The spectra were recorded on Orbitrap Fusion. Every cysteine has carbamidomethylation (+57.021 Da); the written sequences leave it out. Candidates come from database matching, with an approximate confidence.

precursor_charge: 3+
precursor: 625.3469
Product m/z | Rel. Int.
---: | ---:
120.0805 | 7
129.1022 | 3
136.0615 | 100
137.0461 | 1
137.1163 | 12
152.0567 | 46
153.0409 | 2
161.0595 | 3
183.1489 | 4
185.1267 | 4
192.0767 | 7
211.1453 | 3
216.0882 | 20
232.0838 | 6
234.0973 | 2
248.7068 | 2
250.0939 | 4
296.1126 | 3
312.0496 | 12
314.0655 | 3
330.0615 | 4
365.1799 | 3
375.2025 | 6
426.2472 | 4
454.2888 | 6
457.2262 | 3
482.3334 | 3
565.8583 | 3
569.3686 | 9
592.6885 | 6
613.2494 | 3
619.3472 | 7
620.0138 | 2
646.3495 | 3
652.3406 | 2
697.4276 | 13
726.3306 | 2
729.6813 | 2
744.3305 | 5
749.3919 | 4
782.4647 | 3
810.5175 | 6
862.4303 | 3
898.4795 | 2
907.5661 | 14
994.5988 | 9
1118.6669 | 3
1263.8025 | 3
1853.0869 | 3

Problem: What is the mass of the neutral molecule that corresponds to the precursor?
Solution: With 1.00728 as the proton mass, (m/z − 1.00728) × 3 = 1873.019 Da.

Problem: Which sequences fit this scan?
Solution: {"ER[Label:13C(6)15N(4)]S[Phospho]PALK[Label:13C(6)15N(2)]SPLQSVVVR[Label:13C(6)15N(4)]": "99%"}

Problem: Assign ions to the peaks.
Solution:
185.1267,y1
232.0838,b3++
365.1799,b3-H3PO4
454.2888,y8++
482.3334,y4
565.8583,y10++
569.3686,y5
592.6885,p-H3PO4+++
619.3472,p-H2O+++
697.4276,y6
726.3306,b6-H2O
744.3305,b6
782.4647,b7-H3PO4
810.5175,y7
862.4303,b7-H2O
907.5661,y8
994.5988,y9

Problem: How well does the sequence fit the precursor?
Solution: Using the theoretical m/z of 625.3466, one obtains an error of +0.4 ppm.

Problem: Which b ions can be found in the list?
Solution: b3 and b6.

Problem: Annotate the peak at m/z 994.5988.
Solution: Peak m/z 994.5988 -> y9: the last 9 residues (SPLQSVVVR), charge 1+.